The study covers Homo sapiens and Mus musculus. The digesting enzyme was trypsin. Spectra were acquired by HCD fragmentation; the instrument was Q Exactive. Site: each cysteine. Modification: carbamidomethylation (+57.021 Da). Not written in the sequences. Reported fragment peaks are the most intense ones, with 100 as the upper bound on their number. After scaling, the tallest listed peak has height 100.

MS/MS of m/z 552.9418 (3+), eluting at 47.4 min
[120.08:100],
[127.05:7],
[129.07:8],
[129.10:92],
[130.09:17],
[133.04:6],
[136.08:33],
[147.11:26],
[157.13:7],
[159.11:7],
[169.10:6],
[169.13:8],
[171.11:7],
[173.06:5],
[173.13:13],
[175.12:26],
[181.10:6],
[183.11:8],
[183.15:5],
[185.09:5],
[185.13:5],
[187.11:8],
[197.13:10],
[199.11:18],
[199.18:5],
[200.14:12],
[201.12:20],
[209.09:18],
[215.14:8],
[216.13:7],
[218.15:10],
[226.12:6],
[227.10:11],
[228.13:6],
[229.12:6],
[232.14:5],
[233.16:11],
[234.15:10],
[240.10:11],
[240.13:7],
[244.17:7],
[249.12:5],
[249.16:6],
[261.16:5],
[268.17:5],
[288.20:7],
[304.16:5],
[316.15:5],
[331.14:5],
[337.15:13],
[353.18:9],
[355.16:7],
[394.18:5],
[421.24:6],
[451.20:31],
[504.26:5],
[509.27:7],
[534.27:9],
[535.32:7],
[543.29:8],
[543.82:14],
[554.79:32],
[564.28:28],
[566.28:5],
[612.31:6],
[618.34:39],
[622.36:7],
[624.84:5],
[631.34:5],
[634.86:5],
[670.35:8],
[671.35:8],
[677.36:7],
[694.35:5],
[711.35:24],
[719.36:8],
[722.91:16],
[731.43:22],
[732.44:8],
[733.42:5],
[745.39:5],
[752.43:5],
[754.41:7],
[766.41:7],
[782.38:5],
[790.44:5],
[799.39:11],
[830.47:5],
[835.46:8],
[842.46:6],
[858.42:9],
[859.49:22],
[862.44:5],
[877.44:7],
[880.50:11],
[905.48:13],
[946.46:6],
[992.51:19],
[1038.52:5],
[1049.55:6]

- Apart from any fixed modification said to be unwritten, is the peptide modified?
  None.

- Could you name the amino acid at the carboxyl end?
  K (lysine).

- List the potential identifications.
  GDLKQQEFFLGCSK (very strong, 99%)

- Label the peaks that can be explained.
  [(120.08, "imm. F"), (129.10, "y1-H2O+"), (130.09, "y1-NH3+"), (133.04, "imm. C(cam)"), (147.11, "y1+"), (173.06, "b2+"), (199.11, "b4-NH3++"), (216.13, "y2-H2O+"), (234.15, "y2+"), (331.14, "internal LGC"), (394.18, "y3+"), (451.20, "y4+"), (564.28, "y5+"), (670.35, "b6+"), (711.35, "y6+"), (782.38, "b7-NH3+"), (799.39, "b7+"), (858.42, "y7+"), (946.46, "b8+")]

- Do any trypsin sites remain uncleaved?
  1: after K4.

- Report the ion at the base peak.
  The ion at m/z 120.08 is imm. F, corresponding to the immonium ion of phenylalanine.

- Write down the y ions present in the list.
  y1, y2, y3, y4, y5, y6 and y7.

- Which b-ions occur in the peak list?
  b2, b6, b7 and b8.